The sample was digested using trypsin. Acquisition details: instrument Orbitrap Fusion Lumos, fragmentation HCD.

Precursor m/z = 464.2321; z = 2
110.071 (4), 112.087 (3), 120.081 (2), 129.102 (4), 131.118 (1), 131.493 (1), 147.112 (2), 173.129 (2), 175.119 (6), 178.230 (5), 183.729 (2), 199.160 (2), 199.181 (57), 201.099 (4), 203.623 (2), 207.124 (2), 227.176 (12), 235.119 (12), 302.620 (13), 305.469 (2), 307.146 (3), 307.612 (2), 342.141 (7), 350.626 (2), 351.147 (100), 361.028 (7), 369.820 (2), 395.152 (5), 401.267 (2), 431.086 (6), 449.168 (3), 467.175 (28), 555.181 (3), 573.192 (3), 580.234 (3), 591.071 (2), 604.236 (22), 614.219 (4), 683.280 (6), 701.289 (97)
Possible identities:
  IIPHC(cam)C(cam)K: almost certain, 99%
Modified residues: carbamidomethylation on C5 and carbamidomethylation on C6
Error: +3.3 ppm
Precursor neutral mass: 926.450 Da
Order not shown by the fragments: none
What each peak is: 110.071 is immonium H, 129.102 is y1-H2O, 147.112 is y1, 199.181 is a2, 207.124 is int PH-CO, 227.176 is b2, 235.119 is int PH, 302.620 is y4 2+, 307.146 is y2, 351.147 is y5 2+, 395.152 is int PHC(cam), 467.175 is y3, 555.181 is int PHC(cam)C(cam), 604.236 is y4, 701.289 is y5